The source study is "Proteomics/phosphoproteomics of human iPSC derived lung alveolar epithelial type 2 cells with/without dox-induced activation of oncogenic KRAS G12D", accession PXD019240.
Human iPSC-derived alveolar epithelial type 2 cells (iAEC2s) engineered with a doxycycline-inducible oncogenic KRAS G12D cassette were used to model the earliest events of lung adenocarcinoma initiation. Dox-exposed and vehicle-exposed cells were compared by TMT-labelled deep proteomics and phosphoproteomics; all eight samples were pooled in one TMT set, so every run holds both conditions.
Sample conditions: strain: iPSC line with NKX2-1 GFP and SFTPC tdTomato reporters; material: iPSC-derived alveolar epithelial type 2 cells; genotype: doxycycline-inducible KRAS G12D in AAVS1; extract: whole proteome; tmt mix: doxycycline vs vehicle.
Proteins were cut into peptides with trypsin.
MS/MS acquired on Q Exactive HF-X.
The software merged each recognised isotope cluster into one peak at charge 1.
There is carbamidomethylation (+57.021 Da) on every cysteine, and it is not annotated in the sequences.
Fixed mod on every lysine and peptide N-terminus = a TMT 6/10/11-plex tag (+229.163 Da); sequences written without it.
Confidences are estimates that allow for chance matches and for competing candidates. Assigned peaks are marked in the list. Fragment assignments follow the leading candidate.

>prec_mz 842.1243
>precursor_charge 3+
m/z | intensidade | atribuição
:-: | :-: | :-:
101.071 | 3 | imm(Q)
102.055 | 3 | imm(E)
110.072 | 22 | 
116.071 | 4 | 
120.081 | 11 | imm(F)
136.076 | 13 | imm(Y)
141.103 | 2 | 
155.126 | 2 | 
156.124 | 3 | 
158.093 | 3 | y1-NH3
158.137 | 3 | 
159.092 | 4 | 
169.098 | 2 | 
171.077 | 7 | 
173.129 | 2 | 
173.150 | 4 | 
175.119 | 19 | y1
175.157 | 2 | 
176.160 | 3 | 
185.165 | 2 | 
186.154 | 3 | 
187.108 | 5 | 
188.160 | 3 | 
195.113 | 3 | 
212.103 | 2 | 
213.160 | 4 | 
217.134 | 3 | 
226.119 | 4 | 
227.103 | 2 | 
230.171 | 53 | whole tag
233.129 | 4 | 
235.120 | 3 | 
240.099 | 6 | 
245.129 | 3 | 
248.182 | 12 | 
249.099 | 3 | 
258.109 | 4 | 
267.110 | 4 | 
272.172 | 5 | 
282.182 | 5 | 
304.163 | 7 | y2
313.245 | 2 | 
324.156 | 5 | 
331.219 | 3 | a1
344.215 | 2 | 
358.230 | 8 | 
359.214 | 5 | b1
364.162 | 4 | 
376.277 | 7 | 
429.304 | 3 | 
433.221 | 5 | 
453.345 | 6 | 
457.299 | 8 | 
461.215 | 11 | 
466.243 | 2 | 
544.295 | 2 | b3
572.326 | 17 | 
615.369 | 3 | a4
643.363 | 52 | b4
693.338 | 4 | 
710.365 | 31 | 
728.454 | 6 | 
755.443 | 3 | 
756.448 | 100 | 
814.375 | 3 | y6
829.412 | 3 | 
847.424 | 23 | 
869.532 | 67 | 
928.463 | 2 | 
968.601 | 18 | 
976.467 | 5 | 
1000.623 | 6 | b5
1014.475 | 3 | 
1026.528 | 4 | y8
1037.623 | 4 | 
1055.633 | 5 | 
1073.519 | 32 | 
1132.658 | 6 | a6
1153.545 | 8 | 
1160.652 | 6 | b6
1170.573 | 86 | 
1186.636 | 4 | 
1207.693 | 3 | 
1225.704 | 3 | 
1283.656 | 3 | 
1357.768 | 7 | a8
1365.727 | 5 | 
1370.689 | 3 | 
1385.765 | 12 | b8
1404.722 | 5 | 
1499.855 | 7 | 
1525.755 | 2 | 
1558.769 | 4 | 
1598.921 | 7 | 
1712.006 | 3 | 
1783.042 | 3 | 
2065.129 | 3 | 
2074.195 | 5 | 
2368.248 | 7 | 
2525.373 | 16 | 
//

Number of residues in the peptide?
Its length is 17 residues.

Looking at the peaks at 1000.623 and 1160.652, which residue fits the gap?
The gap equals 160.029 and corresponds to cysteine (C) with carbamidomethylation, which has a residue mass of 160.031.

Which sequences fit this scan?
{"EANVKCPQIVIAFYEER": "99%"}

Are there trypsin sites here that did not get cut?
Missed after K5; count 1.

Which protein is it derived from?
Chromobox protein homolog 5 (CBX5, P45973), residues 155 to 171.